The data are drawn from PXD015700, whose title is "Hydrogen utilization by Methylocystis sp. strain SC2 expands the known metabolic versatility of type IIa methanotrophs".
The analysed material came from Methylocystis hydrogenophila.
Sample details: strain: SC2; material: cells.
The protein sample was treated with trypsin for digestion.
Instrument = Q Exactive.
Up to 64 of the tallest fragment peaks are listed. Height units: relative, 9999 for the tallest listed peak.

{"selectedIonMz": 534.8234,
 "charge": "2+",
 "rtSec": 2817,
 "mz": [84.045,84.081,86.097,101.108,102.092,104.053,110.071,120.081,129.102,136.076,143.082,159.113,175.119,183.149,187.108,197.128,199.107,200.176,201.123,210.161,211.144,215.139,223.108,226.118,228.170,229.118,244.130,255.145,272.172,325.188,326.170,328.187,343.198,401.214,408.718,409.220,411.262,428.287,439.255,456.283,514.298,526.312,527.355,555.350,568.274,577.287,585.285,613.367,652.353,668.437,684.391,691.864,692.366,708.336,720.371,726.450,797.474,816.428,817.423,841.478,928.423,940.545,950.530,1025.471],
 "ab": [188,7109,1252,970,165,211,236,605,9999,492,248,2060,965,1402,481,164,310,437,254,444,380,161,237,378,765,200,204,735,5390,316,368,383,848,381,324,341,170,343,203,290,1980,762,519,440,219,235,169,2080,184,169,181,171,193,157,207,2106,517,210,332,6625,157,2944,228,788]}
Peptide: KVDLVIEPR [0.99]
Modified residues: none
Elemental formula: C48H85N13O14
Calculated mass: 1067.6339 Da
Precursor mass error: -1.5 ppm
Observed mass: 1067.632 Da
Fragment annotation: 84.045 imm E-H2O, 84.081 imm K-NH3, 86.097 imm L/I, 101.108 a1, 175.119 y1, 200.176 a2, 201.123 int(DL-CO), 210.161 b2-H2O, 211.144 b2-NH3, 228.170 b2, 229.118 int(DL), 255.145 y2-NH3, 272.172 y2, 325.188 b3-H2O, 326.170 b3-NH3, 328.187 int(VDL), 343.198 b3, 401.214 y3, 428.287 a4, 439.255 b4-NH3, 456.283 b4, 514.298 y4, 526.312 p-NH3(2+), 527.355 a5, 555.350 b5, 613.367 y5, 668.437 b6, 726.450 y6, 797.474 b7, 841.478 y7, 940.545 y8